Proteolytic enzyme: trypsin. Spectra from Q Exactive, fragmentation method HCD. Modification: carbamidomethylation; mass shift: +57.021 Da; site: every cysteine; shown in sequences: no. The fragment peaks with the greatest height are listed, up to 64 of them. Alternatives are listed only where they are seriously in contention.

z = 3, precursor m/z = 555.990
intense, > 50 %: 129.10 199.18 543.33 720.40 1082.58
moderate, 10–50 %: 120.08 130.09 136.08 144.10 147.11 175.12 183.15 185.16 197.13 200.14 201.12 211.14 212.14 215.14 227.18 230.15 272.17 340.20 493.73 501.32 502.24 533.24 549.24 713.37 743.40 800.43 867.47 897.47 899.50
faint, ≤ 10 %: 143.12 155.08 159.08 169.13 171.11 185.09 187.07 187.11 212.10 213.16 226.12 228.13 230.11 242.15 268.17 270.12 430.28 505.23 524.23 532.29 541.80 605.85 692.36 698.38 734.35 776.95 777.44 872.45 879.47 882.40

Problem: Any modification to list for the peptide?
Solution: None to report.

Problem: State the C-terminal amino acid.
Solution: The residue is arginine (R).

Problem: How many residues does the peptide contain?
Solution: 16 residues long.

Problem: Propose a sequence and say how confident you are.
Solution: LIGATKPLEAEPGTIR
Confidence: confident

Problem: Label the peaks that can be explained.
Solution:
* 143.12 = internal IG-CO
* 155.08 = internal PG
* 159.08 = internal GT
* 171.11 = internal IG
* 175.12 = y1
* 183.15 = internal PL-CO
* 197.13 = internal TI-H2O
* 199.18 = a2
* 211.14 = internal PL
* 212.10 = internal GAT-H2O
* 212.14 = internal TK-H2O
* 215.14 = internal TI
* 227.18 = b2
* 230.11 = internal GAT
* 230.15 = internal TK
* 242.15 = internal IGA
* 272.17 = y5++
* 541.80 = y10++
* 543.33 = y5
* 605.85 = y11++
* 720.40 = y14++
* 743.40 = y7
* 776.95 = y15++
* 777.44 = y15++ isotope
* 872.45 = y8
* 1082.58 = y10